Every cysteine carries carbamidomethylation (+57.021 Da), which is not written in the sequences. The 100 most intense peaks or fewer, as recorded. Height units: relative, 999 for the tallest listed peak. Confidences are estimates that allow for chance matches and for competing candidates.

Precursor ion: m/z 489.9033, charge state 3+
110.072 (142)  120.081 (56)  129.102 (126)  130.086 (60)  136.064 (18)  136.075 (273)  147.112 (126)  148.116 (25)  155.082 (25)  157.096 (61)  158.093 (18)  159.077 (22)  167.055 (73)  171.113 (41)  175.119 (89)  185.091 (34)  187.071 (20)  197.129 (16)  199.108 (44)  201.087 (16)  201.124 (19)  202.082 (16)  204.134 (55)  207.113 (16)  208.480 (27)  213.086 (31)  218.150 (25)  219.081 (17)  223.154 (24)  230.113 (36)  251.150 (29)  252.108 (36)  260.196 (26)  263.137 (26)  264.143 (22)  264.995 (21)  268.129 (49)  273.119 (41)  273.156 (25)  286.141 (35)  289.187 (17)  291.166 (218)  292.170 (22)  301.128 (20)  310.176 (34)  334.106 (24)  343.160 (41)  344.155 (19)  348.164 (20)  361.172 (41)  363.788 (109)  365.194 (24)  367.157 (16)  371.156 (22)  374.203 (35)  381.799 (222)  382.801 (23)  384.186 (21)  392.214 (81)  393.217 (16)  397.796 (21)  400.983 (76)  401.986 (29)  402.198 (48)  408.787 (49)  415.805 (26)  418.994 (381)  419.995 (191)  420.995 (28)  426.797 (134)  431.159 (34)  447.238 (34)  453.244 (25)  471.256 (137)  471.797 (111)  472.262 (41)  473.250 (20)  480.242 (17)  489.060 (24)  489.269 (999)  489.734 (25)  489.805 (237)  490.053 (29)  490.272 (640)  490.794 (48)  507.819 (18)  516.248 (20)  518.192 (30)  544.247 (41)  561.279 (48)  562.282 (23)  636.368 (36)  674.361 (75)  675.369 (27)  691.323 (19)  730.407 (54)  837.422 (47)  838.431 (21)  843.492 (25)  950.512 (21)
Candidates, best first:
* SPDAM(ox)LYLNHYK [0.99]
PTMs: oxidation on M5
Calculated monoisotopic mass: 1466.6864 Da
Backbone bonds with an ion: 9 of 11
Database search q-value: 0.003
Neutral mass: 1466.688 Da
Peptide ends: one end was not made by the enzyme
Order not fixed by the main ion series: S1-P2, D3-A4
Identified fragments: 136.075 Imm-Y, 110.072 Imm-H, 147.112 y1, 129.102 y1-18, 674.361 y5, 157.096 a2, 130.086 y1-17, 561.279 y4, 837.422 y6, 544.247 y4-17, 343.160 a4, 447.238 y3, 431.159 PDAM(ox) internal, 310.176 y2, 185.091 b2, 518.192 b5, 675.369 y5 M+1, 148.116 y1 M+1, 334.106 DAM(ox) internal, 365.194 LNH internal, 562.282 y4 M+1, 371.156 b4, 838.431 y6 M+1, 950.512 y7

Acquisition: The sample was digested using trypsin. These are HCD spectra acquired on Q Exactive.